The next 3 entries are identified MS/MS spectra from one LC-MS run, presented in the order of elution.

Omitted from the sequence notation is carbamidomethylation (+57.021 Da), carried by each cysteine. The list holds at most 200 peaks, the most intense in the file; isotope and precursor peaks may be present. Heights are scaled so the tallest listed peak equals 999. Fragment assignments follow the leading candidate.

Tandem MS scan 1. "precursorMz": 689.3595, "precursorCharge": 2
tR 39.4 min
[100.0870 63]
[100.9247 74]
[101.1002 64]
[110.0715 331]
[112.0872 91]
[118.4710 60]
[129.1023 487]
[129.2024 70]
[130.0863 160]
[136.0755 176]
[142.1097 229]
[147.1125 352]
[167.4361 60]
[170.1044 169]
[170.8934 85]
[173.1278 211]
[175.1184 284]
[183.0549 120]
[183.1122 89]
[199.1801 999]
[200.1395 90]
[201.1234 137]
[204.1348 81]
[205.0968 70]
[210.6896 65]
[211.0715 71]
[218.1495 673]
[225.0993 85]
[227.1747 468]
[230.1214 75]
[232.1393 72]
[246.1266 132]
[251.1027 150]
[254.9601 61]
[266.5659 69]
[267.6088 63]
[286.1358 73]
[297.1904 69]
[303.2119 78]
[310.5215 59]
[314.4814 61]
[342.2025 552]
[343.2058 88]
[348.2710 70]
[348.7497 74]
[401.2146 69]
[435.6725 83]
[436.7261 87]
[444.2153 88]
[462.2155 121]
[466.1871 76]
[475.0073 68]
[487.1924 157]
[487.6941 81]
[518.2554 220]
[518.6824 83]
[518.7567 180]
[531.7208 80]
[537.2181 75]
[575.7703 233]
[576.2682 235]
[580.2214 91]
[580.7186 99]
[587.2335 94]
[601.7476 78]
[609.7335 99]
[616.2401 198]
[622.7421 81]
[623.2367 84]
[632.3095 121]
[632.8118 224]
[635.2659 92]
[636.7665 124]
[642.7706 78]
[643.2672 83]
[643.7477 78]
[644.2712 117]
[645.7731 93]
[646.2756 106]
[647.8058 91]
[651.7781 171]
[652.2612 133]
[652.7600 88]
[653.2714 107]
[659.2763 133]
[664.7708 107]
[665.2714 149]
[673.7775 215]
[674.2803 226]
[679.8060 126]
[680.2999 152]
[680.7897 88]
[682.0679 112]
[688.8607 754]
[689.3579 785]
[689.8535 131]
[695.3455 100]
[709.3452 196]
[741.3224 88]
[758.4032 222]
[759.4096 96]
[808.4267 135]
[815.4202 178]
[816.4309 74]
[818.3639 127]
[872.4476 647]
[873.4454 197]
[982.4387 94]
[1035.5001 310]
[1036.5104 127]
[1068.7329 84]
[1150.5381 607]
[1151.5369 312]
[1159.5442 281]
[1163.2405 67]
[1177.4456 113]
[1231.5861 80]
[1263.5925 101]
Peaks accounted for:
129.1023: y1-H2O
130.0863: y1-NH3
136.0755: immonium Y
147.1125: y1
199.1801: a2
200.1395: y2-H2O
201.1234: y2-NH3
218.1495: y2
227.1747: b2
297.1904: int(PAK)
342.2025: b3
343.2058: b3 isotope
436.7261: y9^2+
444.2153: y4-H2O
462.2155: y4
518.2554: y10^2+
518.7567: y10^2+ isotope
575.7703: y11^2+
576.2682: y11^2+ isotope
632.3095: y12^2+
632.8118: y12^2+ isotope
758.4032: y7
759.4096: y7 isotope
815.4202: y8
816.4309: y8 isotope
872.4476: y9
873.4454: y9 isotope
1035.5001: y10
1036.5104: y10 isotope
1150.5381: y11
1151.5369: y11 isotope
1159.5442: b11
1263.5925: y12
Peptide call: LLDYGGPAKEDAK at M+1 (almost certain)
Protein match: Cdc23 domain-containing protein (AXG93_1433s1070, A0A176W8Z3)
Taxon: Marchantia polymorpha

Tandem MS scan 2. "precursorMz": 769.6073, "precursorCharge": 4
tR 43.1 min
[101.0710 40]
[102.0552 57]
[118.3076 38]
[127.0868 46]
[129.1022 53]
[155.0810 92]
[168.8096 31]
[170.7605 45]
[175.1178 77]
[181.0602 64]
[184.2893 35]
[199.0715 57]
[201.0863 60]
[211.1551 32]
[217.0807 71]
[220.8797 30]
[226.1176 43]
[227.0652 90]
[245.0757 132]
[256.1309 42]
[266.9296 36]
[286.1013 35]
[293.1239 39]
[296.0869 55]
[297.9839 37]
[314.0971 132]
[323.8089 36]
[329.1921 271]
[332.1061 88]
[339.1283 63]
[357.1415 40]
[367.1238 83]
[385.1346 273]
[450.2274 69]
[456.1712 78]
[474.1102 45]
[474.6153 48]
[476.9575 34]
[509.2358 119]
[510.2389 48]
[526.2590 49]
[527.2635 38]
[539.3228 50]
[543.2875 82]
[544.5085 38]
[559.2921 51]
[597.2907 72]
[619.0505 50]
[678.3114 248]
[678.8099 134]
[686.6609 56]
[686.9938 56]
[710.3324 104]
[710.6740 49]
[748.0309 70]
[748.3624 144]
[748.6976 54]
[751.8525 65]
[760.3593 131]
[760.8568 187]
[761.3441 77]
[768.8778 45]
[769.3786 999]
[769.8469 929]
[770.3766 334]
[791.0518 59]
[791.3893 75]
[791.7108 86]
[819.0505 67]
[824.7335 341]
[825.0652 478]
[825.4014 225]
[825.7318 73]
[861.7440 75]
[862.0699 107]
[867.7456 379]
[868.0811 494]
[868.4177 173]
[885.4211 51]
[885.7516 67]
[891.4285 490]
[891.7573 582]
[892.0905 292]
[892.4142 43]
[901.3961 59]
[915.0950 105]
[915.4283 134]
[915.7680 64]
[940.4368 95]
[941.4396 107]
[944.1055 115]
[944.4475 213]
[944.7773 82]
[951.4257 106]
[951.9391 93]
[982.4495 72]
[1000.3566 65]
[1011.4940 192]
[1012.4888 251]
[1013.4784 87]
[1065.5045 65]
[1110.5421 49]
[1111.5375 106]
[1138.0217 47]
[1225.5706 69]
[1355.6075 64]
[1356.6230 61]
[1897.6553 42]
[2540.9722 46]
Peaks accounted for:
102.0552: a1
127.0868: int(PG-CO)
155.0810: int(PG)
175.1178: y1
201.0863: int(AE)
217.0807: a2
227.0652: b2-H2O
245.0757: b2
314.0971: b3-H2O
329.1921: y3
332.1061: b3
385.1346: b4-H2O
456.1712: b5-H2O
526.2590: y5-NH3
527.2635: y5-NH3 isotope
543.2875: y5
678.3114: y12^2+
678.8099: y12^2+ isotope
686.6609: y19^3+
686.9938: y19^3+ isotope
710.3324: y20^3+
748.0309: y21^3+
748.3624: y21^3+ isotope
748.6976: y21^3+ 2nd isotope
791.0518: y22^3+
791.3893: y22^3+ isotope
824.7335: y23^3+
825.0652: y23^3+ isotope
825.4014: y23^3+ 2nd isotope
825.7318: y23^3+ 3rd isotope
867.7456: y24^3+
868.0811: y24^3+ isotope
868.4177: y24^3+ 2nd isotope
891.4285: y25^3+
891.7573: y25^3+ isotope
892.0905: y25^3+ 2nd isotope
901.3961: y8
915.0950: y26^3+
915.4283: y26^3+ isotope
915.7680: y26^3+ 2nd isotope
944.1055: y27^3+
944.4475: y27^3+ isotope
944.7773: y27^3+ 2nd isotope
951.4257: y18^2+
982.4495: y28^3+
1355.6075: y12
Peptide call: EDSAAETELARPPGSHAPNKDENDVDGPR at M+1 (almost certain)

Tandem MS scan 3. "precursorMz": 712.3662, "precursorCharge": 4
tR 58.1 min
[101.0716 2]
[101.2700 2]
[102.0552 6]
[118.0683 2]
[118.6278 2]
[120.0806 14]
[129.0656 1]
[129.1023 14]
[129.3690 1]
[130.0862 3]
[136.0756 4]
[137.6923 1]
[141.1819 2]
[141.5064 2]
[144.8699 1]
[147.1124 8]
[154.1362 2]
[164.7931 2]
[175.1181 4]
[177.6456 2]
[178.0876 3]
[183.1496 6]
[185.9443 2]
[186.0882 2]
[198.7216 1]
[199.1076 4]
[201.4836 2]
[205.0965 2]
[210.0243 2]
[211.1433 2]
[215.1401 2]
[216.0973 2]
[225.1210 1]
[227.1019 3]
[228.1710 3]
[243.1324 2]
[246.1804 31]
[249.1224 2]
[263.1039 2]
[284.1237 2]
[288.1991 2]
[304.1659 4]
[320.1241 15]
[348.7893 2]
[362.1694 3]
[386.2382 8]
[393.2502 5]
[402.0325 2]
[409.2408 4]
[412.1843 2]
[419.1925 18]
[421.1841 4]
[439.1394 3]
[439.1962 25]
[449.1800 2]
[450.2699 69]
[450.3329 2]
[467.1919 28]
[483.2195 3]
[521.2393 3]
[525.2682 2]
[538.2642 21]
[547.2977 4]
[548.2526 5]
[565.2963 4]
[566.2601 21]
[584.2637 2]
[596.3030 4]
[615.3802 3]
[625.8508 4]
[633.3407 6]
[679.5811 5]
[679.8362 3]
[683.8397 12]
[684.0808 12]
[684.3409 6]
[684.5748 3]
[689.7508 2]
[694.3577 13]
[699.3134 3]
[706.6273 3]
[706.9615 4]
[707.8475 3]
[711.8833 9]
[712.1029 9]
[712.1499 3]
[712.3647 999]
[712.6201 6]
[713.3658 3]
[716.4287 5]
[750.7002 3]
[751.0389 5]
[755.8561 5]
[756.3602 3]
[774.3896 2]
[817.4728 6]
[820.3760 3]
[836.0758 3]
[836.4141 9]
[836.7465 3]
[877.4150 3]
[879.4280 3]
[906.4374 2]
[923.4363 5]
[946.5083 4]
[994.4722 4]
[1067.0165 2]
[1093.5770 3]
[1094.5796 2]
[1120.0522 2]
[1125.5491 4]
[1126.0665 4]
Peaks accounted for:
101.0716: immonium Q
102.0552: immonium E
120.0806: immonium F
129.1023: y1-H2O
130.0862: y1-NH3
147.1124: y1
183.1496: a2
211.1433: b2
386.2382: y4
409.2408: y8^2+
525.2682: b6
547.2977: y10^2+
596.3030: b7
615.3802: y6
707.8475: parent-NH3^4+
712.1029: parent^4+
716.4287: y7
750.7002: y20^3+
751.0389: y20^3+ isotope
755.8561: b15^2+
756.3602: b15^2+ isotope
774.3896: y21^3+
817.4728: y8
836.0758: y24^3+
836.4141: y24^3+ isotope
836.7465: y24^3+ 2nd isotope
946.5083: y9
1093.5770: y10
1094.5796: y10 isotope
1125.5491: y20^2+
Peptide call: LPEGGAAPTSKEQEDLEFETTTKPAAK at M+1 (highly likely)
Protein match: Splicing factor 3A subunit 1 (AXG93_4542s1050, A0A176W0I9)
Taxon: Marchantia polymorpha

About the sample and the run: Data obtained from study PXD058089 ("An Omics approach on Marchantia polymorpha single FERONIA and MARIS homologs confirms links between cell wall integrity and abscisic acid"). The sample comes from Marchantia polymorpha. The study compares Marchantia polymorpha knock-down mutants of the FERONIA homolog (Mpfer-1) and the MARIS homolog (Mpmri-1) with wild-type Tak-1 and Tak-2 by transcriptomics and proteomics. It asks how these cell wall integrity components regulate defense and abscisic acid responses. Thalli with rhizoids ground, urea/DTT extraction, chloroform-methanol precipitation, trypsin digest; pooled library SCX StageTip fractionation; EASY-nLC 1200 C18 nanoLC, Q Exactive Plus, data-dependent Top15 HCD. Sample details: run type: fraction series; material: thallus with rhizoids; pooled conditions: Tak-1, Tak-2, Mpfer-1, Mpmri-1; extract: strong cation exchange fractionation; fraction: SCX fraction 7. Proteolytic enzyme: trypsin. Instrument = Q Exactive Plus; fragmentation = HCD.